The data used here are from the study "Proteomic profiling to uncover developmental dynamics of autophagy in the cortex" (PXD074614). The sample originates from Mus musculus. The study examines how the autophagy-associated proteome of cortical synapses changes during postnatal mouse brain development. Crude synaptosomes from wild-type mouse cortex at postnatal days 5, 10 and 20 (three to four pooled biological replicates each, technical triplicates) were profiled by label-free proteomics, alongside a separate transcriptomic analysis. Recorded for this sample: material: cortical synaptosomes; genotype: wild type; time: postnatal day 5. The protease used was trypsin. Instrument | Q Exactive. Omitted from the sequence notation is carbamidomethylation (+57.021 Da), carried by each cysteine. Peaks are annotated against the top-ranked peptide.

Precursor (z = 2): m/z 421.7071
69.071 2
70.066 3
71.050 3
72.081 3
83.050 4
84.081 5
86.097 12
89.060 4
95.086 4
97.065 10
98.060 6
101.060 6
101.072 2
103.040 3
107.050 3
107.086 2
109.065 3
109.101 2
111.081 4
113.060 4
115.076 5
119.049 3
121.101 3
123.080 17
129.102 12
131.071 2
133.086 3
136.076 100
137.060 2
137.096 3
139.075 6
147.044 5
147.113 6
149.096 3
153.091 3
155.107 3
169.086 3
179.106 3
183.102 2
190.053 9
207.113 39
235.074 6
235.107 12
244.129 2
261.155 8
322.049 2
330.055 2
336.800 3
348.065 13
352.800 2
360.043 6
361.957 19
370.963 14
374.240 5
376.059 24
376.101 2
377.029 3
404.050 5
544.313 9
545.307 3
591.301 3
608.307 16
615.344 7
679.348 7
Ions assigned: 147.113 (y1 +K); 261.155 (y2 +N); 374.240 (y3 +I); 608.307 (y5 +SM[+15.9949]); 679.348 (y6 +A); 235.107 (b2 +YA); 129.102 (y1-H2O); 244.129 (y2-NH3); 544.313 (y5-CH4SO); 615.344 (y6-CH4SO); 207.113 (a2); 235.074 (internal SM[+15.9949]); 84.081 (K-NH3 immonium); 86.097 (L/I immonium); 136.076 (Y immonium)
Candidate: YASM[+15.9949]INK
Confidence: 99%
Calculated monoisotopic mass: 841.4004 Da; Cleavages seen: 5 of 6; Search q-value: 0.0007; Source protein: NADH dehydrogenase [ubiquinone] 1 alpha subcomplex subunit 3 (Ndufa3, Q9CQ91); Location: 41-47; Protein's organism: Mus musculus; Observed mass: 841.400 Da; Order taken from the database: S3-M4